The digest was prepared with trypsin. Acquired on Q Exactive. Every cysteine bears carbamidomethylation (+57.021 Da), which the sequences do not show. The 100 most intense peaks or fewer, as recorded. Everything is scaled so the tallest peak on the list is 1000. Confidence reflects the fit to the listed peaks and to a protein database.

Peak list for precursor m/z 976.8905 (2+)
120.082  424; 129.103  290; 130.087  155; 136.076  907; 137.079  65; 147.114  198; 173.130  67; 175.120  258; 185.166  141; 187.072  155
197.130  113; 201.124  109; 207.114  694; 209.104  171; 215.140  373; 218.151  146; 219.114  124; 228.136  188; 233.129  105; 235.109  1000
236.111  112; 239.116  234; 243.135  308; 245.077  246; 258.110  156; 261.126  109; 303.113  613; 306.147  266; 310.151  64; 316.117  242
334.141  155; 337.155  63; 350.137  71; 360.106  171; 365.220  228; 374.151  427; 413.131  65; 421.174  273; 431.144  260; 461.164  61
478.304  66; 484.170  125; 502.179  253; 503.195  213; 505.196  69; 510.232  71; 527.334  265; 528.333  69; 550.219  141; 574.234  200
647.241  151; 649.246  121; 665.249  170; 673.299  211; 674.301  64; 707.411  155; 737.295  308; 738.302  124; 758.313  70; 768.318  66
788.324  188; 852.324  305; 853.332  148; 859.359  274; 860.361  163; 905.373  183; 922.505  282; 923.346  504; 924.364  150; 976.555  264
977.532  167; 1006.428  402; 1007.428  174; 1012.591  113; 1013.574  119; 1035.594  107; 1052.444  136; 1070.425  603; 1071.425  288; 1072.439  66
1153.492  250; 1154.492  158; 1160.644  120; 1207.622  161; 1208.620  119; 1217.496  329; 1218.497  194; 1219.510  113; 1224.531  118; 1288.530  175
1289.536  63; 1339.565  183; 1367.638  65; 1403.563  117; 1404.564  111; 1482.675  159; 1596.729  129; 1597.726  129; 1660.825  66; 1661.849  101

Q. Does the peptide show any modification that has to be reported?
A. Yes. Modification(s): oxidation on M17.

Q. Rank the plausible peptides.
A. YAADEDAFFADYAEAHM[Oxidation], high

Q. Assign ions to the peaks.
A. 120.08: immonium F; 136.08: immonium Y; 137.08: immonium Y isotope; 187.07: internal AD; 207.11: a2; 209.10: internal AH; 219.11: internal AF; 235.11: b2; 236.11: b2 isotope; 239.12: y2-CH4SO; 245.08: internal DE; 258.11: internal AAD; 303.11: y2; 306.15: b3; 310.15: y3-CH4SO; 316.12: internal ADE; 334.14: internal DAF; 350.14: internal ADY; 360.11: internal DED; 374.15: y3; 421.17: b4; 431.14: internal ADED; 503.20: y4; 510.23: y5-CH4SO; 550.22: b5; 574.23: y5; 647.24: b6-H2O; 665.25: b6; 673.30: y6-CH4SO; 674.30: y6-CH4SO isotope; 737.30: y6; 738.30: y6 isotope; 788.32: y7-CH4SO; 852.32: y7; 853.33: y7 isotope; 859.36: y8-CH4SO; 860.36: y8-CH4SO isotope; 1006.43: y9-CH4SO; 1007.43: y9-CH4SO isotope; 1070.43: y9; 1071.43: y9 isotope; 1217.50: y10; 1218.50: y10 isotope; 1219.51: y10 2nd isotope; 1224.53: y11-CH4SO; 1288.53: y11; 1289.54: y11 isotope; 1339.57: y12-CH4SO; 1403.56: y12; 1404.56: y12 isotope

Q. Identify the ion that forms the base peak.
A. The annotation at m/z 235.109 is b2, which stands for the first 2 residues (YA), charge 1+.